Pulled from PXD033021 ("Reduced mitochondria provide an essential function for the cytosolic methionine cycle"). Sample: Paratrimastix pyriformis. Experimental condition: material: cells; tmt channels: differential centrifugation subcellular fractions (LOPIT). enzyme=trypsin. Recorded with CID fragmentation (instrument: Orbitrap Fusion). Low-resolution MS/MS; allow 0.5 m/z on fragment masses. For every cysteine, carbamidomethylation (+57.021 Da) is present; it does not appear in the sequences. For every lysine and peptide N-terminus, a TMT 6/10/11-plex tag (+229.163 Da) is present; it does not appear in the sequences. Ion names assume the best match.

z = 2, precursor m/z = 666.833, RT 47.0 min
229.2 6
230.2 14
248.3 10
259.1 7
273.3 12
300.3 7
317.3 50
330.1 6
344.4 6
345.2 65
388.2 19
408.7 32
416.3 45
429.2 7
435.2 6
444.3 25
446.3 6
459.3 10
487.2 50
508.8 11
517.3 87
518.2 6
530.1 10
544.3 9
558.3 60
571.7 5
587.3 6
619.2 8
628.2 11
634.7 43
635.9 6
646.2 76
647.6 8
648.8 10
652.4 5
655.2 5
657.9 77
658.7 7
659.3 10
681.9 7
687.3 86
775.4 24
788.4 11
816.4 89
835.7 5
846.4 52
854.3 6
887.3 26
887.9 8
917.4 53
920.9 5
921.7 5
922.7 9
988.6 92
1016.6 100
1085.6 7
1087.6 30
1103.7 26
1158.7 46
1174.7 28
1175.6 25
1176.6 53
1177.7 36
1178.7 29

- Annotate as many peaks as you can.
  y2-NH3 (229.2), y5^2 (259.1), y3-NH3 (300.3), y3 or a1 (317.3), b1 (345.2), a2 or y7^2 (388.2), b2 (416.3), y4-NH3 (429.2), y4 (446.3), a3 or y9^2 (459.3), b3 (487.2), y5 (517.3), y5 isotope (518.2), b4 (558.3), y6 (646.2), prec-H2O^2 (657.9), a5 (659.3), b5 (687.3), y7 (775.4), a6 (788.4), b6 (816.4), y8 (846.4), b7 (887.3), y9 (917.4), y10 (988.6), b8 (1016.6), b9 (1087.6), b10 (1158.7)

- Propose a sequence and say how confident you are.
  DAAAEEAEAAR, 99%